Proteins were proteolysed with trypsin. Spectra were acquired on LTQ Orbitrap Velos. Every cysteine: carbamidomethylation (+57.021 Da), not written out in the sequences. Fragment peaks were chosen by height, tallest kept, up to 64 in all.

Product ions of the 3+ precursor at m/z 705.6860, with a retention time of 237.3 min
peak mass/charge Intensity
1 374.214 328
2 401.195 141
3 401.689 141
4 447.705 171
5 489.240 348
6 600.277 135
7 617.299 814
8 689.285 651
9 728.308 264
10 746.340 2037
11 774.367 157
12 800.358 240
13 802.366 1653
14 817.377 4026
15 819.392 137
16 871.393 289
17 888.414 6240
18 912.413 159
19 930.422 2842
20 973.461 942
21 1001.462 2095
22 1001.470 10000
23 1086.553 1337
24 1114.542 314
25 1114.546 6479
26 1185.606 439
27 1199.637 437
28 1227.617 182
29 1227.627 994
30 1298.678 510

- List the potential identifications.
  (+42.01)-SSSDRGGIQALLAAEQDAQR
How sure: confident, 99%

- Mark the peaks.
  * 374.214 = y3
* 401.689 = b8^2
* 489.240 = y4
* 600.277 = y5-NH3
* 617.299 = y5
* 689.285 = b7
* 746.340 = y6
* 774.367 = a8
* 800.358 = y7-NH3
* 802.366 = b8
* 817.377 = y7
* 871.393 = y8-NH3
* 888.414 = y8
* 912.413 = b9-H2O
* 930.422 = b9
* 973.461 = a10
* 1001.462 = b10
* 1086.553 = a11
* 1114.546 = b11
* 1199.637 = a12
* 1227.627 = b12
* 1298.678 = b13